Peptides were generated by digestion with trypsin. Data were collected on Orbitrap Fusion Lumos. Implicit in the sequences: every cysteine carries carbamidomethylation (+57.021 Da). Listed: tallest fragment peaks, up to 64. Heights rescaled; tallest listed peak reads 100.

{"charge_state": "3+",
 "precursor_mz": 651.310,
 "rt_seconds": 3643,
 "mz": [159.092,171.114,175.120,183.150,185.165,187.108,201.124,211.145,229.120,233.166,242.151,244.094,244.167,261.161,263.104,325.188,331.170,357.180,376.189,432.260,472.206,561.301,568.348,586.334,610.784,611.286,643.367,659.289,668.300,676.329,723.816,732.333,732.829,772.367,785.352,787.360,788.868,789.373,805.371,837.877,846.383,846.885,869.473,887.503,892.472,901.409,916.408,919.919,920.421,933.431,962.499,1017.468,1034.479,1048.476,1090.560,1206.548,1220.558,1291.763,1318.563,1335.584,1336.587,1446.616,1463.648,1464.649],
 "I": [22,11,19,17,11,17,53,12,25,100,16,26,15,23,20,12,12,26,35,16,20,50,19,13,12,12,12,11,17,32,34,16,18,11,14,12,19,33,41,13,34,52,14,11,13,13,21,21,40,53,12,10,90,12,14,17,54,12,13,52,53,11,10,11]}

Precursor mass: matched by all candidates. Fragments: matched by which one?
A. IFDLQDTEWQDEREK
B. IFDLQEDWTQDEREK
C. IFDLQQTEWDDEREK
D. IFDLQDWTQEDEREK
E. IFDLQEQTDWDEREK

Option D, IFDLQDWTQEDEREK.

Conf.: high, 99%
Marked peaks: 432.260 (y3+), 561.301 (y4+), 676.329 (y5+), 805.371 (y6+), 933.431 (y7+), 1034.479 (y8+), 1220.558 (y9+), 610.784 (y9++), 1335.584 (y10+), 668.300 (y10++), 1463.648 (y11+), 732.333 (y11++), 788.868 (y12++), 846.383 (y13++), 919.919 (y14++), 261.161 (b2+), 376.189 (b3+), 787.360 (y6-H2O+), 916.408 (y7-NH3+), 1318.563 (y10-NH3+), 1446.616 (y11-NH3+), 723.816 (y11-NH3++), 837.877 (y13-NH3++), 901.409 (b7-NH3+), 233.166 (a2+), 201.124 (internal-DL-CO), 229.120 (internal-DL), 242.151 (internal-LQ), 244.094 (internal-QD), 263.104 (internal-FD), 357.180 (internal-DLQ), 472.206 (internal-DLQD), 159.092 (Imm-W), 611.286 (y9++ M+1), 732.829 (y11++ M+1), 789.373 (y12++ M+1), 846.885 (y13++ M+1), 920.421 (y14++ M+1), 1336.587 (y10+ M+1), 1464.649 (y11+ M+1)